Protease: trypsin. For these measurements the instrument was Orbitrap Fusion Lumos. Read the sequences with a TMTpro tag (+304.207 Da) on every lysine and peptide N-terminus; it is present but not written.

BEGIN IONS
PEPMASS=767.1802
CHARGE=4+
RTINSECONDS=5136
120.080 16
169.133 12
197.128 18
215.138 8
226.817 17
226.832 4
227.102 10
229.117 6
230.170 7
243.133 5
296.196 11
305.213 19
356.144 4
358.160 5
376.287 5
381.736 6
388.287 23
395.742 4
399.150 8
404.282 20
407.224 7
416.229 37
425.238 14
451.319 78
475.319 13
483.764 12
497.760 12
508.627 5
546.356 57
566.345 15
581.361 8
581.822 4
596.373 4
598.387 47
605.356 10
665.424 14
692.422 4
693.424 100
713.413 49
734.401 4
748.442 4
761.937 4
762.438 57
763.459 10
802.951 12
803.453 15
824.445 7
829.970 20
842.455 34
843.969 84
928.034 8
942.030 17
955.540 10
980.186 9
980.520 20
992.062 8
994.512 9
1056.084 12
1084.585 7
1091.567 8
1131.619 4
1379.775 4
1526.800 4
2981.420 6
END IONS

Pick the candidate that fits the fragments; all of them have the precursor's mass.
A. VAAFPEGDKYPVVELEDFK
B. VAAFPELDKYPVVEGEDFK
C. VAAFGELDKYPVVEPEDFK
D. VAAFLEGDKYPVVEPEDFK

A

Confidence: confident, 99%
Fragment matches: 120.080: imm(F); 169.133: internal PV-CO; 197.128: internal PV; 215.138: internal EL-CO; 227.102: internal PE; 229.117: internal VE; 243.133: internal EL; 296.196: internal PVV; 305.213: cleaved tag; 358.160: internal LED; 376.287: a1; 399.150: internal PEGD; 404.282: b1; 425.238: internal PVVE; 451.319: y1; 475.319: b2; 546.356: b3; 581.361: y2-NH3; 596.373: internal KY; 598.387: y2; 605.356: internal GDK; 665.424: a4; 693.424: b4; 713.413: y3; 734.401: internal EGDK; 762.438: b9 2+; 824.445: y4-H2O; 842.455: y4; 843.969: b10 2+; 942.030: b12 2+; 955.540: y5; 994.512: internal PEGDKY; 1056.084: b14 2+; 1084.585: y6; 1091.567: b8; 1379.775: y9